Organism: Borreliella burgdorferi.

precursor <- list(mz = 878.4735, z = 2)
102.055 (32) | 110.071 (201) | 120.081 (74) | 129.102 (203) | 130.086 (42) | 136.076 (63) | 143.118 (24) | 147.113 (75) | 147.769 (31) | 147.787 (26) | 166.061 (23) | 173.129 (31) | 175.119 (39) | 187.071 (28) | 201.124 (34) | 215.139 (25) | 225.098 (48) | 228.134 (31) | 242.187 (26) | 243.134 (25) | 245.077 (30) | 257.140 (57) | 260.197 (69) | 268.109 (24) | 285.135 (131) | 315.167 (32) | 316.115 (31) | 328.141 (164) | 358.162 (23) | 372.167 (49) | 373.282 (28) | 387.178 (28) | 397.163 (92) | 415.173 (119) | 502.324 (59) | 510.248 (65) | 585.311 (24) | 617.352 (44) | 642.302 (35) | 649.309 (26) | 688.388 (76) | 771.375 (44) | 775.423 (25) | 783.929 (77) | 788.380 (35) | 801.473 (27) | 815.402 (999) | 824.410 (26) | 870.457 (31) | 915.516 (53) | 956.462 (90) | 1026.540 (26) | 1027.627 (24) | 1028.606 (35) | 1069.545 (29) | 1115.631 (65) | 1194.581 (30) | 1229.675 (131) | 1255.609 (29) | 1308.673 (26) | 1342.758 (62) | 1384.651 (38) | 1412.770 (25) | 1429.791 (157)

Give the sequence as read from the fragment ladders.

The 2+ precursor ion, m/z 878.4735, has neutral mass 1754.932 Da.

The y series is read from the C-terminus and starts from water plus a proton (19.018):
y1 147.113: +128.095 = K
y2 260.197: +113.084 = L/I
y3 373.282: +113.085 = L/I
y4 502.324: +129.042 = E
y5 617.352: +115.028 = D
y6 688.388: +71.036 = A
y7 801.473: +113.085 = L/I
y8 915.516: +114.043 = N
y9 1028.606: +113.090 = L/I
y10 1115.631: +87.025 = S
y11 1229.675: +114.044 = N
y12 1342.758: +113.083 = L/I
y13 1429.791: +87.033 = S
From the final y ion to the whole peptide (MH+): 326.15 = an unassigned stretch

Result: {326.15}SLNSLNLADELLK, incomplete where a mass is shown. L is written for L/I.

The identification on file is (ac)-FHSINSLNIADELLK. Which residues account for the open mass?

Gap 326.15 -> (ac)-FH (326.138)
The whole peptide comes to 1754.920 Da, against 1754.932 measured.

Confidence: high
Matched peaks:
102.055,E immonium
110.071,H immonium
120.081,F immonium
129.102,y_1-H2O
130.086,y_1-NH3
147.113,y_1
242.187,y_2-H2O
260.197,y_2
315.167,int. SIN
316.115,int. ADE
358.162,int. DEL
373.282,y_3
502.324,y_4
617.352,y_5
688.388,y_6
775.423,y_14-NH3++
783.929,y_14++
801.473,y_7
915.516,y_8
1028.606,y_9
1115.631,y_10
1229.675,y_11
1342.758,y_12
1412.770,y_13-NH3
1429.791,y_13